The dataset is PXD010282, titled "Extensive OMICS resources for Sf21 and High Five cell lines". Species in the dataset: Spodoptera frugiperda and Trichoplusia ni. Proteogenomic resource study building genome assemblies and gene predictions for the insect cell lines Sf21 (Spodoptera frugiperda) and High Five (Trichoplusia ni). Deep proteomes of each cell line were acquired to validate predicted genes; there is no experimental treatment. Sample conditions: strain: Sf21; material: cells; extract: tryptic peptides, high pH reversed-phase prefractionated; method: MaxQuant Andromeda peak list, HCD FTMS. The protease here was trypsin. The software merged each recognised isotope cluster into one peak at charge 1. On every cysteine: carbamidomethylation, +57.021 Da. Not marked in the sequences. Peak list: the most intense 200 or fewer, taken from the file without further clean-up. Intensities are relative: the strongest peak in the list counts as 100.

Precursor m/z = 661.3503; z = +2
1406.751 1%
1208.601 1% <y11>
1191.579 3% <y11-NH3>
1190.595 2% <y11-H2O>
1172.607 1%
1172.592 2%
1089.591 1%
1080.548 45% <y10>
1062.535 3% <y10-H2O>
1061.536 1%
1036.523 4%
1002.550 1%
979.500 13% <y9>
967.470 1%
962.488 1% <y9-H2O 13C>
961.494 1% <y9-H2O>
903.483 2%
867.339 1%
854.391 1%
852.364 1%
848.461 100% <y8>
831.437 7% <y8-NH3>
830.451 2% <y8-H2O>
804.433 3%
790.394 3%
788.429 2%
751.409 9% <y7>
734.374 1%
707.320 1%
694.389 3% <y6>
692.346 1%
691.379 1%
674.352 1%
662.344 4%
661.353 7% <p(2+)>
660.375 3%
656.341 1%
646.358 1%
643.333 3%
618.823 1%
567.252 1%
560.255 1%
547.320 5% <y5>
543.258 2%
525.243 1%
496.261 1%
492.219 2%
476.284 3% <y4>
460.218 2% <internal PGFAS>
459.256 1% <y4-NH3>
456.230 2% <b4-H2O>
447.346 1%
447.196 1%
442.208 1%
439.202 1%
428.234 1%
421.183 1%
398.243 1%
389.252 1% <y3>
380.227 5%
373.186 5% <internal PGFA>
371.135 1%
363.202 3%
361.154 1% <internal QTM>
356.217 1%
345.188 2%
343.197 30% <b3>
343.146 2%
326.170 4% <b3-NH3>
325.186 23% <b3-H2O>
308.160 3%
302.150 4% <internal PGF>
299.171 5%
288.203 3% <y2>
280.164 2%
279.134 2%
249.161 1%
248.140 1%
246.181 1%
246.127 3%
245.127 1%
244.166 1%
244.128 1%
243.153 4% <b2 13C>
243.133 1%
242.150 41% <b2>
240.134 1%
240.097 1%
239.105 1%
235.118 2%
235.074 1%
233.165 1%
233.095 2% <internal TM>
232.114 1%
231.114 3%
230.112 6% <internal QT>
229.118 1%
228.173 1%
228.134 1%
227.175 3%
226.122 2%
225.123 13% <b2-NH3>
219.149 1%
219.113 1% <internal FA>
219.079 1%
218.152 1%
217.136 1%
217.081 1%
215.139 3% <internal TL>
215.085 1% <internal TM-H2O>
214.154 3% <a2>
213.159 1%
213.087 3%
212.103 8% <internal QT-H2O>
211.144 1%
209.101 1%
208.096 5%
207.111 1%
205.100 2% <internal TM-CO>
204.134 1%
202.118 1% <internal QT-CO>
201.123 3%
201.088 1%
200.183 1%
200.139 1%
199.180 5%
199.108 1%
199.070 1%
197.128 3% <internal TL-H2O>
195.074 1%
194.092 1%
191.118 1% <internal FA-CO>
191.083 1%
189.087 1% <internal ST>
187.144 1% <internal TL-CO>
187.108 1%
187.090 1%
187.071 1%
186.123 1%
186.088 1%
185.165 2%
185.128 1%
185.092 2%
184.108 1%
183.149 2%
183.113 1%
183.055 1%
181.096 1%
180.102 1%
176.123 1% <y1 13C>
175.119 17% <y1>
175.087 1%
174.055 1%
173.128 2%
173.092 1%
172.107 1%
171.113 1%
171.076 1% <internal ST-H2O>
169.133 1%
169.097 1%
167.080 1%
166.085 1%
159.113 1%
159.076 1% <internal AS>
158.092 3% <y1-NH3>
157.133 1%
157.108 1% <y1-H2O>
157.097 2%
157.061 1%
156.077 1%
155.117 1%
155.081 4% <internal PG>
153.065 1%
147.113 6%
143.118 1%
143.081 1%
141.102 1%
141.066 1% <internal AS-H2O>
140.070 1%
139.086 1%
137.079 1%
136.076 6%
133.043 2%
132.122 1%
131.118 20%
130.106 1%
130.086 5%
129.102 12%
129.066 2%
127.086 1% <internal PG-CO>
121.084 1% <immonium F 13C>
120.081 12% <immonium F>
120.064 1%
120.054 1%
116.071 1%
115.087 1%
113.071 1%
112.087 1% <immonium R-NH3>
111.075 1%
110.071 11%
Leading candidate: IQTMPGFASTLR
Probability: 99%
Chemical formula: C58H96N16O17S
Calculated monoisotopic mass: 1320.6860 Da
Share of listed intensity explained: 63%
Bond coverage: 11 of 11
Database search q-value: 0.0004
Measured neutral mass: 1320.686 Da